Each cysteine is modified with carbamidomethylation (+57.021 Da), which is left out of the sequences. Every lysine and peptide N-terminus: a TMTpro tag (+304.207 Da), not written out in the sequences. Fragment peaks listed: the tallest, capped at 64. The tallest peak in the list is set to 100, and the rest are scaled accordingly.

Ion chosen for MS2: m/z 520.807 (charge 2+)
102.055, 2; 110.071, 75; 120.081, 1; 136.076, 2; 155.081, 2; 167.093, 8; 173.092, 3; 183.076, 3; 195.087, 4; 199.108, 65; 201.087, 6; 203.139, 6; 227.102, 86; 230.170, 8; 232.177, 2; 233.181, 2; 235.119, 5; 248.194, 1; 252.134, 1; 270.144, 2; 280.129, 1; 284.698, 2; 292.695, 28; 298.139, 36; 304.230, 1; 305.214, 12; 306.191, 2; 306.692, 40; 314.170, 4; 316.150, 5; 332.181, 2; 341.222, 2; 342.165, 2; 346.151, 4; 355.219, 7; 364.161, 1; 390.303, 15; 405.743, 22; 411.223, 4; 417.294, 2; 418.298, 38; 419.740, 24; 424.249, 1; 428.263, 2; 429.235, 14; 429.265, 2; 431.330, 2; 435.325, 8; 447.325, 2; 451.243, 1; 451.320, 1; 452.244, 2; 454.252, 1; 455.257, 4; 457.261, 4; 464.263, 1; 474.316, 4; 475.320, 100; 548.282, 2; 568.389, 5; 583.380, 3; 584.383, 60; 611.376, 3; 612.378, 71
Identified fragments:
| m/z | ion |
|---|---|
| 102.055 | immonium E |
| 110.071 | immonium H |
| 167.093 | GH-CO internal |
| 173.092 | EA-CO internal |
| 183.076 | EA-H2O internal |
| 195.087 | GH internal |
| 199.108 | PE-CO internal |
| 201.087 | EA internal |
| 203.139 | y2 |
| 227.102 | PE internal |
| 235.119 | HP internal |
| 280.129 | PEA-H2O internal |
| 298.139 | PEA internal |
| 305.214 | intact tag |
| 314.170 | y3-H2O |
| 332.181 | y3 |
| 346.151 | HPE-H2O internal |
| 355.219 | b4 2+ |
| 364.161 | HPE internal |
| 390.303 | a1 |
| 411.223 | y4-H2O |
| 418.298 | b1 |
| 419.740 | b5 2+ |
| 429.235 | y4 |
| 447.325 | a2 |
| 455.257 | b6 2+ |
| 475.320 | b2 |
| 548.282 | y5-H2O |
| 584.383 | a3 |
| 612.378 | b3 |
Best hit: LGHPEAL [confident]
Matched intensity: 80%
Bonds covered: 6 of 6
Protein match: Zyxin (ZYX, Q15942)
Location: 296-302
Organism: Homo sapiens
Cleavage: one end was not made by the enzyme
Residues the ladder does not order: none

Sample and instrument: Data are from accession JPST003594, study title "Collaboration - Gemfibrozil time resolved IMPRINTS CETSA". The sample analysed here came from Homo sapiens. Sample conditions: strain: PC3; fraction: 5. Proteolysis: trypsin. Tandem mass spectra were obtained on Q Exactive by means of HCD fragmentation.